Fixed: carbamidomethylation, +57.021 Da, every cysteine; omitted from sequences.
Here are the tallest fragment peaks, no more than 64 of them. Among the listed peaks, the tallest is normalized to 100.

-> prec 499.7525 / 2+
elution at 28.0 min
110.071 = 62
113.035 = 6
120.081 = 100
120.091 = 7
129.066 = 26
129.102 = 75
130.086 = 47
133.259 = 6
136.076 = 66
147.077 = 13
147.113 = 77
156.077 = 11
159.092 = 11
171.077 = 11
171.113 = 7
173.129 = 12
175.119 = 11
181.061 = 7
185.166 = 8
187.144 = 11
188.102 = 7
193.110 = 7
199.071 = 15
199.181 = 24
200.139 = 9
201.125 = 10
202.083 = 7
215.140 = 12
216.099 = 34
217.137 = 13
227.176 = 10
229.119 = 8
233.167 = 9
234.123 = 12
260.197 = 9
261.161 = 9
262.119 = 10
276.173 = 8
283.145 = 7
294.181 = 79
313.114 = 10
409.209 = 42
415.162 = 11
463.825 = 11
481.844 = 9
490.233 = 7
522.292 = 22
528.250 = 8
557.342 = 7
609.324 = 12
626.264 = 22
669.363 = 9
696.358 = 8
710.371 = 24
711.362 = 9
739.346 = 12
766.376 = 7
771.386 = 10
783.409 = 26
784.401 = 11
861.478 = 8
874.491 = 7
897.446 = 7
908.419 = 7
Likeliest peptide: TNNFIDFK
Match probability: 99%
Elemental formula: C46H67N11O14
Calculated monoisotopic mass: 997.4869 Da
Error: +3.6 ppm
Bond coverage: 7 of 7
Fragment annotation:
110.071 = 62 = unassigned
113.035 = 6 = unassigned
120.081 = 100 = imm F
120.091 = 7 = unassigned
129.066 = 26 = unassigned
129.102 = 75 = y1-18
130.086 = 47 = y1-17
133.259 = 6 = unassigned
136.076 = 66 = unassigned
147.077 = 13 = unassigned
147.113 = 77 = y1
156.077 = 11 = unassigned
159.092 = 11 = unassigned
171.077 = 11 = unassigned
171.113 = 7 = unassigned
173.129 = 12 = unassigned
175.119 = 11 = unassigned
181.061 = 7 = unassigned
185.166 = 8 = unassigned
187.144 = 11 = unassigned
188.102 = 7 = a2
193.110 = 7 = unassigned
199.071 = 15 = b2-17
199.181 = 24 = unassigned
200.139 = 9 = unassigned
201.125 = 10 = int. ID-28
202.083 = 7 = unassigned
215.140 = 12 = unassigned
216.099 = 34 = b2
217.137 = 13 = unassigned
227.176 = 10 = unassigned
229.119 = 8 = int. ID
233.167 = 9 = int. FI-28
234.123 = 12 = int. NF-28
260.197 = 9 = unassigned
261.161 = 9 = int. FI
262.119 = 10 = int. NF
276.173 = 8 = y2-18
283.145 = 7 = unassigned
294.181 = 79 = y2
313.114 = 10 = b3-17
409.209 = 42 = y3
415.162 = 11 = unassigned
463.825 = 11 = unassigned
481.844 = 9 = unassigned
490.233 = 7 = int. NFID
522.292 = 22 = y4
528.250 = 8 = unassigned
557.342 = 7 = unassigned
609.324 = 12 = unassigned
626.264 = 22 = unassigned
669.363 = 9 = y5
696.358 = 8 = unassigned
710.371 = 24 = unassigned
711.362 = 9 = unassigned
739.346 = 12 = unassigned
766.376 = 7 = y6-17
771.386 = 10 = unassigned
783.409 = 26 = y6
784.401 = 11 = unassigned
861.478 = 8 = unassigned
874.491 = 7 = unassigned
897.446 = 7 = y7
908.419 = 7 = unassigned

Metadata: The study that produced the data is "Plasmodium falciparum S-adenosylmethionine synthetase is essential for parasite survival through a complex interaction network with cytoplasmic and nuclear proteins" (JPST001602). Experimental condition: organism: Plasmodium falciparum; strain: NF54; extract: streptavidin pull-down of biotinylated proteins; method: nanoLC-MS/MS Orbitrap Exploris 480 DDA positive mode. Protease for the digest: trypsin. The fragments were produced by HCD.